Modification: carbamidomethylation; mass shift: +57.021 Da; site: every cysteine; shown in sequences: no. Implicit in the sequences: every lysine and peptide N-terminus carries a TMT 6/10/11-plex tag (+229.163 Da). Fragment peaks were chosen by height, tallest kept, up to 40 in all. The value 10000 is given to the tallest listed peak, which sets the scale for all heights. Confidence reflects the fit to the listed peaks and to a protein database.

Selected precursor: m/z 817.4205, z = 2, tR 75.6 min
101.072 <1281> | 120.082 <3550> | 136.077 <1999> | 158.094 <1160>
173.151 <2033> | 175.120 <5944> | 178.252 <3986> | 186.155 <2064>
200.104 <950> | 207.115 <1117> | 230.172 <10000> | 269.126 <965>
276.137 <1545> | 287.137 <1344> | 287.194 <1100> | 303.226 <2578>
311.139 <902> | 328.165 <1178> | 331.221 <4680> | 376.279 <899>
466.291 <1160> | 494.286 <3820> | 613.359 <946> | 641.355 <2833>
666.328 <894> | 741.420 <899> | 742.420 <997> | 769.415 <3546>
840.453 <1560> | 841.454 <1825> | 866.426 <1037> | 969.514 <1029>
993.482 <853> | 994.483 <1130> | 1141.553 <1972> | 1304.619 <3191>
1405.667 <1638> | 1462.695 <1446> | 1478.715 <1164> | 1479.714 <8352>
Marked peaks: immonium Q 101.07 | immonium F 120.08 | immonium Y 136.08 | y1-17 158.09 | y1 175.12 | internal-QA 200.10 | tag ion 230.17 | internal-FQ 276.14 | y2-17 287.14 | a1 303.23 | internal-YF 311.14 | internal-QAQ 328.17 | b1 331.22 | a2 466.29 | b2 494.29 | a3 613.36 | b3 641.36 | y5 666.33 | a4 741.42 | b4 769.42 | b5 840.45 | y8 993.48
Call: TYFQAQQSFER (high, 99%)
Mods: only the fixed ones
Elemental formula: C71[13C]4H109N18[15N]O22
Matched intensity: 60%
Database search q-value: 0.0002
From protein: Uncharacterized protein (Dhaf_4420, B8FVM3)
Location: 84-94
Organism: Desulfitobacterium hafniense

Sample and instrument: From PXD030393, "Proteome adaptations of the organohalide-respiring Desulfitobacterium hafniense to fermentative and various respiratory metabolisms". Sampled organism(s): Desulfitobacterium hafniense DCB-2. Sample details: strain: DCB-2; material: cells; extract: OFF-Gel peptide fraction; fraction: 07. Proteins were subjected to digestion with trypsin. Spectra were acquired by HCD fragmentation; the instrument was Orbitrap Fusion Lumos.